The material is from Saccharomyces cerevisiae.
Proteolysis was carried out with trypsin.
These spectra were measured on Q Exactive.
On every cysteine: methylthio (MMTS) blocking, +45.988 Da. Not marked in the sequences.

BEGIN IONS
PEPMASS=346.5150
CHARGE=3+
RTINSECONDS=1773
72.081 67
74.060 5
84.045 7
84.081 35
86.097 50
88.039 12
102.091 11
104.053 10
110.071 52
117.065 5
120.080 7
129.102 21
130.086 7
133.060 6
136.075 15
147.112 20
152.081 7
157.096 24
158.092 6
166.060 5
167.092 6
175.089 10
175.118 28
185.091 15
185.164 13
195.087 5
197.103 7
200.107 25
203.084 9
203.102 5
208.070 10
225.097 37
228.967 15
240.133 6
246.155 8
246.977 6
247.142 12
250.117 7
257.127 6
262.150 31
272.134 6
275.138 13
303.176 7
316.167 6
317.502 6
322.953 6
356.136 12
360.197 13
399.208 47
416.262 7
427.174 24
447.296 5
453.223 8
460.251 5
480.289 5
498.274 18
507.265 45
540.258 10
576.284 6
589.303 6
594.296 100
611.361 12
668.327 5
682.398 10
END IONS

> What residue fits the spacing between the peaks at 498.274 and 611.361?
Peak-to-peak difference 113.087; matches leucine or isoleucine (L/I), residue mass 113.084.

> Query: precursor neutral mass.
With 1.00728 as the proton mass, (m/z − 1.00728) × 3 = 1036.523 Da.

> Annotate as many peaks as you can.
175.12: y_1; 262.15: y_2; 399.21: y_3; 200.11: y_3(2+); 498.27: y_4; 611.36: y_5; 682.40: y_6; 317.50: y_8(3+); 225.10: b_2; 356.14: b_3; 427.17: b_4; 540.26: b_5; 158.09: y_1-NH3; 197.10: a_2; 175.09: int MA-CO; 203.08: int MA; 316.17: int MAL; 453.22: int HMAL; 72.08: imm V; 86.10: imm L/I; 104.05: imm M; 110.07: imm H

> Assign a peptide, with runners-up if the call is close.
* SHMALVHSR - firm